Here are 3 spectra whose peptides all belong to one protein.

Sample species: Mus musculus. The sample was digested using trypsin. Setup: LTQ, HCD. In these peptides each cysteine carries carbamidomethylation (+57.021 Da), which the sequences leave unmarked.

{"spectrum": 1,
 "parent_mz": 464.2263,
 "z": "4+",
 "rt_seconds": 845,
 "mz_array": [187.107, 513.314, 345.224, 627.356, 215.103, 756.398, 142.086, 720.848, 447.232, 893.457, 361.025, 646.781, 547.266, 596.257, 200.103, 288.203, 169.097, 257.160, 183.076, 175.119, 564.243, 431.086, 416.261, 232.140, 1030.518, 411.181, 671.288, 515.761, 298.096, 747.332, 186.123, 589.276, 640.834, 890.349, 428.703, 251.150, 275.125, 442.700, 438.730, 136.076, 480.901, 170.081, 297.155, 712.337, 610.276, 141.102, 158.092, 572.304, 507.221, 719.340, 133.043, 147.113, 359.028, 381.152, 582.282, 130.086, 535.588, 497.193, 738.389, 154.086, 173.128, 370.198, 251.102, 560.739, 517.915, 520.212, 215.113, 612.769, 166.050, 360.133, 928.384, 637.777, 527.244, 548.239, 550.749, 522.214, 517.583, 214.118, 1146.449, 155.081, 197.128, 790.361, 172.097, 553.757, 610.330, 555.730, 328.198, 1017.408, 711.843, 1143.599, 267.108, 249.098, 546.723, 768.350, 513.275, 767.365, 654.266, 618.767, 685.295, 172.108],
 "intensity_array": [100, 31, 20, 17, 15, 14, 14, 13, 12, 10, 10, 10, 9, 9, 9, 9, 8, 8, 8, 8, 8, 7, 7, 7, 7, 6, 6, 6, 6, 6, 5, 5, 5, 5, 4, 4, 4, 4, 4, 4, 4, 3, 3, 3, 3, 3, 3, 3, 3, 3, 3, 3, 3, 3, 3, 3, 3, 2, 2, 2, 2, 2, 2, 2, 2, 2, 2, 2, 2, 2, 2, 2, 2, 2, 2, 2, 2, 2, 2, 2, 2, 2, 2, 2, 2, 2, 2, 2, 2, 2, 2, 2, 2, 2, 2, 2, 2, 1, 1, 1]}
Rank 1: DVAQCHLHHENPALGR, 0.99
Identified fragments: 175.119 -> y1 | 232.140 -> y2 | 345.224 -> y3 | 416.261 -> y4 | 513.314 -> y5 | 257.160 -> y5++ | 627.356 -> y6 | 756.398 -> y7 | 893.457 -> y8 | 447.232 -> y8++ | 1030.518 -> y9 | 515.761 -> y9++ | 1143.599 -> y10 | 572.304 -> y10++ | 640.834 -> y11++ | 720.848 -> y12++ | 480.901 -> y12+++ | 547.266 -> y14+++ | 215.103 -> b2 | 671.288 -> b11++ | 158.092 -> y1-NH3 | 215.113 -> y2-NH3 | 328.198 -> y3-NH3 | 610.330 -> y6-NH3 | 738.389 -> y7-H2O | 711.843 -> y12-H2O++ | 712.337 -> y12-NH3++ | 187.107 -> a2 | 141.102 -> internal PA-CO | 169.097 -> internal PA | 172.108 -> internal AQ-CO | 200.103 -> internal AQ | 249.098 -> internal HE-H2O | 251.150 -> internal HL | 267.108 -> internal HE | 275.125 -> internal HH | 298.096 -> internal CH | 360.133 -> internal AQC | 381.152 -> internal HEN | 411.181 -> internal CHL | 497.193 -> internal AQCH | 548.239 -> internal CHLH | 133.043 -> imm C(cam)

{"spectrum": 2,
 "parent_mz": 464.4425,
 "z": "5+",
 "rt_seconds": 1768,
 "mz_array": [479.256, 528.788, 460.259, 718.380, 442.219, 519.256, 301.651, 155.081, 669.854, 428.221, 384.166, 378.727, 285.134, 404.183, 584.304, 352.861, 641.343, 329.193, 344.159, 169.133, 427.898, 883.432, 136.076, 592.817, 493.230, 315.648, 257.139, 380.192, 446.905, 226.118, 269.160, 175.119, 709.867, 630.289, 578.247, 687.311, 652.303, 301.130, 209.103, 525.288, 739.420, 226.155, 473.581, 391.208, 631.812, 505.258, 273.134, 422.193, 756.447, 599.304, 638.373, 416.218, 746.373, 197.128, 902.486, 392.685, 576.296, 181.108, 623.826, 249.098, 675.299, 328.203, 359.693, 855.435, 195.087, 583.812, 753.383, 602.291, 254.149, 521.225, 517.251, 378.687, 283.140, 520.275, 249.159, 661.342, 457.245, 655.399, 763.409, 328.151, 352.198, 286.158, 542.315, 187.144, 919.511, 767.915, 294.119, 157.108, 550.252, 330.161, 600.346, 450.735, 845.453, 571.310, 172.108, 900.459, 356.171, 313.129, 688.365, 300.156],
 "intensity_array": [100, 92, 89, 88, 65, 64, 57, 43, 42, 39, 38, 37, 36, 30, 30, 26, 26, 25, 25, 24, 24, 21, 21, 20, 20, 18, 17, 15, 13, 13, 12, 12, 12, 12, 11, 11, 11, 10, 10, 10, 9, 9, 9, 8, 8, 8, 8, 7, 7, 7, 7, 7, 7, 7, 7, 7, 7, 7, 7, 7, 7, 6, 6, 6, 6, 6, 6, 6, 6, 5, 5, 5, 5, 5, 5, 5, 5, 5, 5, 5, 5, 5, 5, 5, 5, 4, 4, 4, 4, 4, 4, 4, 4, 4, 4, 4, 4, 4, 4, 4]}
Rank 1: HFHAHGPVPGPQHYTLGRPGR, 0.99
Identified fragments: 175.119 -> y1 | 329.193 -> y3 | 542.315 -> y5 | 655.399 -> y6 | 328.203 -> y6++ | 756.447 -> y7 | 378.727 -> y7++ | 919.511 -> y8 | 460.259 -> y8++ | 528.788 -> y9++ | 352.861 -> y9+++ | 592.817 -> y10++ | 641.343 -> y11++ | 427.898 -> y11+++ | 669.854 -> y12++ | 446.905 -> y12+++ | 718.380 -> y13++ | 479.256 -> y13+++ | 767.915 -> y14++ | 285.134 -> b2 | 422.193 -> b3 | 493.230 -> b4 | 630.289 -> b5 | 315.648 -> b5++ | 687.311 -> b6 | 344.159 -> b6++ | 392.685 -> b7++ | 883.432 -> b8 | 442.219 -> b8++ | 519.256 -> b10++ | 631.812 -> b12++ | 157.108 -> y1-H2O | 525.288 -> y5-NH3 | 638.373 -> y6-NH3 | 739.420 -> y7-NH3 | 902.486 -> y8-NH3 | 520.275 -> y9-NH3++ | 583.812 -> y10-H2O++ | 584.304 -> y10-NH3++ | 661.342 -> y12-NH3++ | 709.867 -> y13-NH3++ | 404.183 -> b3-H2O | 257.139 -> a2 | 602.291 -> a5 | 855.435 -> a8 | 155.081 -> internal GP | 169.133 -> internal PV-CO | 181.108 -> internal HA-CO | 195.087 -> internal HG | 197.128 -> internal PV | 209.103 -> internal HA | 226.118 -> internal PQ | 254.149 -> internal GPV | 273.134 -> internal HY-CO | 283.140 -> internal GPQ | 301.130 -> internal HY | 356.171 -> internal FHA | 380.192 -> internal PGPQ | 391.208 -> internal HGPV | 517.251 -> internal PGPQH | 136.076 -> imm Y

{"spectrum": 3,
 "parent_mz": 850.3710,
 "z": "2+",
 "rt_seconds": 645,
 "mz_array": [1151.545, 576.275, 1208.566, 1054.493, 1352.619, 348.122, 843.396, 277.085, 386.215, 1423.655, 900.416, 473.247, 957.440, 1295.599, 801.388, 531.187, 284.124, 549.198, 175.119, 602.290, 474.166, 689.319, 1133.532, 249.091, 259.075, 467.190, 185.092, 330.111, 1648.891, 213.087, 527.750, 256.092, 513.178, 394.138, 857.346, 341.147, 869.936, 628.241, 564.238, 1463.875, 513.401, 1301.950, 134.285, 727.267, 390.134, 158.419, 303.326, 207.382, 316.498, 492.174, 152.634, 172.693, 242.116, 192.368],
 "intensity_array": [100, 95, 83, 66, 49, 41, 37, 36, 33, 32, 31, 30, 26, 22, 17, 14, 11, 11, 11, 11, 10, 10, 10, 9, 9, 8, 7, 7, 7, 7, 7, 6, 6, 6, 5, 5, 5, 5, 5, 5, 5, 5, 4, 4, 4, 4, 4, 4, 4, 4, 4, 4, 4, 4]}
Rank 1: M(ox)EAGSGPPGGPGSESPNR, 0.99
Identified fragments: 175.119 -> y1 | 386.215 -> y3 | 473.247 -> y4 | 602.290 -> y5 | 689.319 -> y6 | 843.396 -> y8 | 900.416 -> y9 | 957.440 -> y10 | 1054.493 -> y11 | 527.750 -> y11++ | 1151.545 -> y12 | 576.275 -> y12++ | 1208.566 -> y13 | 1295.599 -> y14 | 1352.619 -> y15 | 1423.655 -> y16 | 277.085 -> b2 | 348.122 -> b3 | 492.174 -> b5 | 549.198 -> b6 | 857.346 -> b10 | 1133.532 -> y12-H2O | 213.087 -> b2-CH4SO | 259.075 -> b2-H2O | 284.124 -> b3-CH4SO | 330.111 -> b3-H2O | 341.147 -> b4-CH4SO | 474.166 -> b5-H2O | 531.187 -> b6-H2O | 628.241 -> b7-H2O | 249.091 -> a2 | 185.092 -> internal SP | 242.116 -> internal SGP

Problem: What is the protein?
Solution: IQ motif and SEC7 domain-containing protein 2 (Iqsec2, Q5DU25).

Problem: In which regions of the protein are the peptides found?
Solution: MEAGSGPPGGPGSESPNR (1-18), DVAQCHLHHENPALGR (153-168), HFHAHGPVPGPQHYTLGRPGR (1311-1331).

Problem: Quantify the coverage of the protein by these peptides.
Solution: That is 55 of 1478 residues, so 4%.